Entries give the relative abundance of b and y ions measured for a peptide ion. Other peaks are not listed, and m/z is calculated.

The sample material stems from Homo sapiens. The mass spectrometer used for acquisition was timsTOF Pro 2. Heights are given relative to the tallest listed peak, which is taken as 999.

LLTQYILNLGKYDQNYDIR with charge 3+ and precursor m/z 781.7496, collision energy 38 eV
227.175:640 (b(2))
288.203:897 (y(2))
403.230:307 (y(3))
543.746:602 (y(8)++)
566.293:295 (y(4))
619.345:435 (b(5))
636.304:973 (y(10)++)
680.336:512 (y(5))
692.846:141 (y(11)++)
749.868:884 (y(12)++)
806.410:295 (y(13)++)
808.395:192 (y(6))
845.513:794 (b(7))
862.952:141 (y(14)++)
923.422:307 (y(7))
944.484:999 (y(15)++)
1008.513:602 (y(16)++)
1059.037:628 (y(17)++)
1086.485:320 (y(8))
1115.579:359 (y(18)++)
1214.580:256 (y(9))
1271.601:551 (y(10))
1420.820:269 (b(12))

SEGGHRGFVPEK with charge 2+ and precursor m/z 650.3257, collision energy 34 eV
373.208:999 (y(3))
472.277:255 (y(4))
624.285:191 (b(6))
828.375:354 (b(8))
927.443:92 (b(9))
1024.496:333 (b(10))
1083.569:156 (y(10))
1153.538:71 (b(11))

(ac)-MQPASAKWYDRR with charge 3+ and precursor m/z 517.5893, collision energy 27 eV
331.220:241 (y(2))
446.247:87 (y(3))
470.207:74 (b(4))
497.764:355 (y(7)++)
541.281:375 (y(8)++)
576.799:396 (y(9)++)
609.310:141 (y(4))
625.325:999 (y(10)++)
689.355:309 (y(11)++)

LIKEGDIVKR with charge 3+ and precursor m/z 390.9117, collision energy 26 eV
303.214:492 (y(2))
344.211:679 (y(6)++)
402.282:537 (y(3))
472.780:999 (y(8)++)
484.313:75 (b(4))
515.366:425 (y(4))
541.334:403 (b(5))
630.393:171 (y(5))
656.361:544 (b(6))
687.415:447 (y(6))
816.457:462 (y(7))

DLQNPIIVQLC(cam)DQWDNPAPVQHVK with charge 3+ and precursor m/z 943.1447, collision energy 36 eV
229.118:81 (b(2))
357.177:798 (b(3))
383.240:185 (y(3))
438.259:314 (y(8)++)
471.220:999 (b(4))
495.280:242 (y(9)++)
511.299:274 (y(4))
552.793:338 (y(10)++)
568.273:330 (b(5))
681.357:89 (b(6))
707.420:193 (y(6))
778.457:290 (y(7))
794.441:210 (b(7))
847.391:580 (y(14)++)
875.510:161 (y(8))
893.509:218 (b(8))
903.933:258 (y(15)++)
967.963:242 (y(16)++)
989.553:201 (y(9))
1017.497:322 (y(17)++)
1021.568:419 (b(9))
1074.039:870 (y(18)++)
1104.580:81 (y(10))
1130.581:322 (y(19)++)
1179.107:693 (y(20)++)
1236.129:419 (y(21)++)
1290.659:161 (y(11))
1294.682:81 (b(11))
1300.158:282 (y(22)++)
1418.718:185 (y(12))
1533.745:306 (y(13))
1693.775:81 (y(14))

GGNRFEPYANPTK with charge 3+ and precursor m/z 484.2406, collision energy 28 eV
248.160:577 (y(2))
345.213:941 (y(3))
385.194:826 (b(4))
459.256:999 (y(4))
530.293:768 (y(5))
532.263:192 (b(5))
661.305:826 (b(6))
790.409:519 (y(7))

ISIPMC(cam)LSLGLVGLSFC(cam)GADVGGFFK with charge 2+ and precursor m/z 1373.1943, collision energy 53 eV
555.293:533 (y(5))
654.361:577 (y(6))
815.415:733 (b(7))
1204.546:555 (y(11))
1284.705:999 (b(12))
1291.578:555 (y(12))
1341.727:755 (b(13))
1404.662:311 (y(13))
1461.683:843 (y(14))

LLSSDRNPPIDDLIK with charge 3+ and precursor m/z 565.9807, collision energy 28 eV
260.197:256 (y(2))
442.235:122 (b(8)++)
455.766:999 (y(8)++)
488.308:134 (y(4))
603.335:317 (y(5))
648.351:244 (y(11)++)
662.331:268 (b(12)++)
691.867:256 (y(12)++)
716.419:280 (y(6))
735.383:731 (y(13)++)
786.410:171 (b(7))
791.925:280 (y(14)++)
813.472:134 (y(7))
980.516:134 (b(9))
1295.695:292 (y(11))
1323.654:524 (b(12))

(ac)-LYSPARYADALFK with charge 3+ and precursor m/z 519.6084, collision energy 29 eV
147.113:761 (y(1))
294.181:297 (y(2))
407.265:773 (y(3))
447.229:666 (b(7)++)
478.302:999 (y(4))
503.250:642 (b(4))
527.788:868 (y(9)++)
540.261:119 (b(9)++)
575.780:797 (b(10)++)
705.856:440 (b(12)++)
1238.653:309 (y(11))

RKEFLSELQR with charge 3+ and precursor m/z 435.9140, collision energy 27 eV
285.203:389 (b(2))
303.178:518 (y(2))
414.246:777 (b(3))
416.262:537 (y(3))
545.304:999 (y(4))
561.314:980 (b(4))
632.336:444 (y(5))
745.420:185 (y(6))

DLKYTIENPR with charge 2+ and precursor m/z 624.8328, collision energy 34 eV
272.172:236 (y(2))
357.213:284 (b(3))
386.215:416 (y(3))
515.257:381 (y(4))
520.277:368 (b(4))
621.324:264 (b(5))
628.341:728 (y(5))
729.389:867 (y(6))
892.452:999 (y(7))
977.494:69 (b(8))
1020.547:312 (y(8))

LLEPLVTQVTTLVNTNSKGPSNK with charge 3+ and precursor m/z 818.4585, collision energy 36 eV
227.175:474 (b(2))
348.188:74 (y(3))
356.218:621 (b(3))
416.220:518 (y(8)++)
445.241:148 (y(4))
453.271:207 (b(4))
466.743:274 (y(9)++)
502.262:599 (y(5))
566.355:363 (b(5))
573.299:599 (y(11)++)
629.841:348 (y(12)++)
630.357:289 (y(6))
665.423:192 (b(6))
680.365:333 (y(13)++)
717.389:252 (y(7))
730.889:222 (y(14)++)
780.423:481 (y(15)++)
831.432:289 (y(8))
844.452:185 (y(16)++)
894.529:311 (b(8))
894.976:363 (y(17)++)
932.480:296 (y(9))
944.510:703 (y(18)++)
1001.052:422 (y(19)++)
1046.522:163 (y(10))
1049.579:999 (y(20)++)
1094.646:74 (b(10))
1114.100:363 (y(21)++)
1145.591:104 (y(11))
1170.642:155 (y(22)++)
1258.675:81 (y(12))
1359.723:370 (y(13))
1460.770:148 (y(14))
1559.839:222 (y(15))

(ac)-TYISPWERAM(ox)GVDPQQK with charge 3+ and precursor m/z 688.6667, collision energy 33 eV
420.213:631 (b(3))
459.721:513 (y(8)++)
573.783:999 (b(9)++)
615.310:434 (y(5))
771.400:868 (y(7))
790.377:631 (b(6))
918.435:776 (y(8))
919.420:894 (b(7))
989.472:683 (y(9))
1146.558:131 (b(9))